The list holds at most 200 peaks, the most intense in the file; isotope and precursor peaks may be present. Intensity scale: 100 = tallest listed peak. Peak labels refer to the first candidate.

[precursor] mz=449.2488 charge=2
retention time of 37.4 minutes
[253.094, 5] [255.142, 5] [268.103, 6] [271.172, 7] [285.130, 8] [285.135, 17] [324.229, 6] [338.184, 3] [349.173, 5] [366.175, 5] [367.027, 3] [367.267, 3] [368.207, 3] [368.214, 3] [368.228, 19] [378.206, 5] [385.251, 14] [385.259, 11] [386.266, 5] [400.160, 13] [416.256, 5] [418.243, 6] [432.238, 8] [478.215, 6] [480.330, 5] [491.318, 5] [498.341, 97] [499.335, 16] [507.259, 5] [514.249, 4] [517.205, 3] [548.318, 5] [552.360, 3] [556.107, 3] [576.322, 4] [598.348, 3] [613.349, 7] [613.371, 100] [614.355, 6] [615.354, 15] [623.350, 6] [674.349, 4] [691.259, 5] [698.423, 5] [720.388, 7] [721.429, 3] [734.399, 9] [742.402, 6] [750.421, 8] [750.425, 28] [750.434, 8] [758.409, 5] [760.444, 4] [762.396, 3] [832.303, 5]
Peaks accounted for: y3 at 385.26, y4 at 498.34, y5 at 613.37, y6 at 750.43, b2 at 285.14, b3 at 400.16, y2-NH3 at 271.17, y3-NH3 at 368.23, y4-H2O at 480.33, int. HD at 253.09, int. IPL at 324.23, int. HDI at 366.18, y3 iso1 at 386.27
Possible peptides:
  FHDIPLR (0.95)
Theoretical neutral mass: 896.4868 Da; Precursor mass error: -4.2 ppm; Measured neutral mass: 896.483 Da; Termini: one end was not made by the enzyme

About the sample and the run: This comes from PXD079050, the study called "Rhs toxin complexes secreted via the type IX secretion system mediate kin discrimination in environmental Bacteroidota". Sample: Chryseobacterium nematophagum. Conditions of this sample: material: culture supernatant (secreted proteins); time: overnight culture; extract: TCA precipitation. enzyme=trypsin. The instrument in this experiment was timsTOF HT.